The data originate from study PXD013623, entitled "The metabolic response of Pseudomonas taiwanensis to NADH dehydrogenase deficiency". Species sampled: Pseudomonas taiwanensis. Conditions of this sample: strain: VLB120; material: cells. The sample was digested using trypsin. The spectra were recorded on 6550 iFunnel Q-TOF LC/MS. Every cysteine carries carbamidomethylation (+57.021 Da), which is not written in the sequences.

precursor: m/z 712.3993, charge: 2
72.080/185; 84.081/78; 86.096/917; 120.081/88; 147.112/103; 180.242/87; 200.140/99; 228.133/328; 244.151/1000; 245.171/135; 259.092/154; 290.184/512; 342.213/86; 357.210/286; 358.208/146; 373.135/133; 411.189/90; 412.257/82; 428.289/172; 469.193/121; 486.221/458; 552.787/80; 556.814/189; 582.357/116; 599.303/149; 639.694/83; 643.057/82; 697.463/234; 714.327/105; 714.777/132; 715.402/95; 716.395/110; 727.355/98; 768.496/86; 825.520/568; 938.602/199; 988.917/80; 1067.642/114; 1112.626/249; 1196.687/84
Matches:
1. INEELGAGLVALPK, probability 0.90
Modified residues: none
Chemical formula: C64H110N16O20
Bond coverage: 8 of 13
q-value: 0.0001
Taxon: Pseudomonas taiwanensis
Neutral mass: 1422.784 Da
Labelled peaks:
  72.08 Imm-V
  84.08 Imm-K-NH3
  86.10 Imm-L/I
  147.11 y1
  200.14 a2
  228.13 b2
  259.09 internal-EE
  373.14 internal-NEE
  428.29 y4
  469.19 b4-NH3
  486.22 b4
  599.30 b5
  697.46 y7
  727.36 b7
  768.50 y8
  825.52 y9
  938.60 y10
  1067.64 y11
  1196.69 y12